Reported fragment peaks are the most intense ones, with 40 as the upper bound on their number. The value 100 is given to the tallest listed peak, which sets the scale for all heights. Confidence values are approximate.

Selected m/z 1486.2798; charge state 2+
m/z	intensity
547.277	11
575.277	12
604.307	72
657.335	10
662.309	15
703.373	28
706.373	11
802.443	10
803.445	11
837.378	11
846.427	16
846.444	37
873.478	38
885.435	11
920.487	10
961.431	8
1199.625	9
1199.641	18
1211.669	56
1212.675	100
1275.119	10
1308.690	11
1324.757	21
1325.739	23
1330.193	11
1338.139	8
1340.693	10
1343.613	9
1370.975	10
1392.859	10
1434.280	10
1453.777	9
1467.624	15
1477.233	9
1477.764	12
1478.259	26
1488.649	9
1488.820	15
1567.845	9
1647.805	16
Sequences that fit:
  LQDAFSALGQSC[Propionamide]LLELPQIAVVGGQSAGK: 90%
Error: -1.1 ppm
Explained intensity: 50%
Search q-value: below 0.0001
Peak assignments: y6 (547.277) | y7 (604.307) | y8 (703.373) | y9 (802.443) | y10 (873.478) | y13 (1211.669) | y14 (1324.757) | y15 (1453.777) | b5 (575.277) | b6 (662.309) | b8 (846.444) | b15 (1647.805) | b9-H2O (885.435) | parent-NH3 2+ (1477.764) | parent-NH3 2+ iso1 (1478.259)

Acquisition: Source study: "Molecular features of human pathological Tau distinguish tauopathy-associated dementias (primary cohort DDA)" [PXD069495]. This one is from Homo sapiens. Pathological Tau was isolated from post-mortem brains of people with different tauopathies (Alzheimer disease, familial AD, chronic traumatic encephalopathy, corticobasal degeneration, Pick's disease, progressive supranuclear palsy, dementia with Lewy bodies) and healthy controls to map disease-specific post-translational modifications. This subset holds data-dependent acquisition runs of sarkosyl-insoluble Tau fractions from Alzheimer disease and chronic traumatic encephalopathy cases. Proteins were cut into peptides with trypsin. Run on timsTOF Pro.